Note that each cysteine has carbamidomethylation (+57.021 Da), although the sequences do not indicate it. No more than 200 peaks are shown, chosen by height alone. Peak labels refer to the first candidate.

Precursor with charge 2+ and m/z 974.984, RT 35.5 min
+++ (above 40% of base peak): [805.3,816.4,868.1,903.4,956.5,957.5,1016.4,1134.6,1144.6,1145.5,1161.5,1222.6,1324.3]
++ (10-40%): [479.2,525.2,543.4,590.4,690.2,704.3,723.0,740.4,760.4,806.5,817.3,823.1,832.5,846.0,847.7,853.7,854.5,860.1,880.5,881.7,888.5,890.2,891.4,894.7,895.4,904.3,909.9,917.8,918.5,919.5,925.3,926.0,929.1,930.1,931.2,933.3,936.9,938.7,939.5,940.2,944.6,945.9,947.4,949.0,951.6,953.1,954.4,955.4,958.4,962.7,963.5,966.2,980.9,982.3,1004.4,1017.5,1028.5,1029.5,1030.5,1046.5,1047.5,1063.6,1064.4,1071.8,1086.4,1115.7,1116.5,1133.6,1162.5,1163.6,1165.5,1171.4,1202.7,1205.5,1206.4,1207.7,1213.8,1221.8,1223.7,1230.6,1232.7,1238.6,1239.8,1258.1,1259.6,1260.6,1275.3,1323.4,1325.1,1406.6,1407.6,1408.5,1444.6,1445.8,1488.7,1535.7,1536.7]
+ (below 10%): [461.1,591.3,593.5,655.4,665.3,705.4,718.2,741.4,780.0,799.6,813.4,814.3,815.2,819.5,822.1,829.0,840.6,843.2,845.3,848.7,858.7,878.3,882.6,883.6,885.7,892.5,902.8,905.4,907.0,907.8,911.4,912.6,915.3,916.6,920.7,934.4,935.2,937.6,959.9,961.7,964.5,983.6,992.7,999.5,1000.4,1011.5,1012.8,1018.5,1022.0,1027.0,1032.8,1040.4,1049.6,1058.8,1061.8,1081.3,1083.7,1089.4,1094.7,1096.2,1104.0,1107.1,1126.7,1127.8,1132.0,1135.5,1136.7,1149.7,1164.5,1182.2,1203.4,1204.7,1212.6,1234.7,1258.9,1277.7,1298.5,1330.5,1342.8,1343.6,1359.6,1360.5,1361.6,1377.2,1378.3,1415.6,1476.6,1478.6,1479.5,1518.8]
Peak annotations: y8 903.4; y10 1144.6; y7 816.4; y9 1016.4; y10 iso1 1145.5; b7 805.3; y15^2 868.1; y16^2 917.8; b9 1046.5; y12 1406.6; y11 1259.6; b10 1133.6; y8 iso1 904.3; y7 iso1 817.3; y12 iso1 1407.6; b10-17 1116.5; b9 iso1 1047.5; y13 1535.7; y9 iso1 1017.5; b9-17 1029.5; b9-18 1028.5; y13 iso1 1536.7; y11 iso1 1260.6; b11 1230.6; b6 690.2; b9-17 iso1 1030.5; b5-18 525.2; b13 1488.7; b11-18 1212.6; b12 1359.6; b12 iso1 1360.5; b8-18 915.3; y9-17 999.5
Proposed sequence: DVAKEFDKLSPEESQAR
P(correct): 0.99
Other contenders: none found
Chemical formula: C83H133N23O31 | Backbone bonds with an ion: 12 of 16 | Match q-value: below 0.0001 | Taxon: Mus musculus

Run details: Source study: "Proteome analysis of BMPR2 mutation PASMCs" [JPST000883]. The sample was sourced from Mus musculus. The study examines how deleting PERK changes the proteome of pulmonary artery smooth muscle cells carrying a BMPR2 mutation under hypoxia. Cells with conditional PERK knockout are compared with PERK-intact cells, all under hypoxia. Experimental condition: material: pulmonary artery smooth muscle cells; treatment: hypoxia. Protein cleavage by trypsin. MS/MS acquired on Orbitrap Fusion ETD. The fragment scans are low resolution (about ±0.5 m/z).